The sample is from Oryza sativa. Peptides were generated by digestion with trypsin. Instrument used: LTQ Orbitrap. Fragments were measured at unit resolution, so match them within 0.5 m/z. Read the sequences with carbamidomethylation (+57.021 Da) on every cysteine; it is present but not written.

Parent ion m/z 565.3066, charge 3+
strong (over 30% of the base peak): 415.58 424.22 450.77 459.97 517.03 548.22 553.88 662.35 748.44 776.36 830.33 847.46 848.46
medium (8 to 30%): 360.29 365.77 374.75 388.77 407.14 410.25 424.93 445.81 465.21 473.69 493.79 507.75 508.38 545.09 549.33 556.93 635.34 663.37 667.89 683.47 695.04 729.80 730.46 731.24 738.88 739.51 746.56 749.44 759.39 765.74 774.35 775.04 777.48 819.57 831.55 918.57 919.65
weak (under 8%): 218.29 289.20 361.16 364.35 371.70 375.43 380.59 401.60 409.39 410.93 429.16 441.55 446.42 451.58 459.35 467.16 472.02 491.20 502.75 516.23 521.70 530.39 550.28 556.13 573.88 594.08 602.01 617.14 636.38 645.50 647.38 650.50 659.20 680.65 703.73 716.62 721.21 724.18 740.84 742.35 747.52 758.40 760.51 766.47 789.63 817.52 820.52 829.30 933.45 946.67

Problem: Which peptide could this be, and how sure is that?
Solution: TPIHSVLVANNGMAAAK
Reliability: 99%

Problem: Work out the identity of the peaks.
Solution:
y3 289.20
y4 360.29
y5 491.20
y6 548.22
y7 662.35
y8 776.36
y8++ 388.77
y9 847.46
y10++ 473.69
b6 635.34
b7++ 374.75
b9 918.57
b9++ 459.97
b10++ 517.03
b11++ 573.88
b13++ 667.89
b15++ 738.88
b16++ 774.35
y8-NH3 759.39
b9-H2O++ 450.77
y9++ or b8++ 424.22
b7 or y15++ 748.44
y6 M+1 549.33
y7 M+1 663.37
y8-NH3 M+1 760.51
y8 M+1 777.48
y9 M+1 848.46
b9 M+1 919.65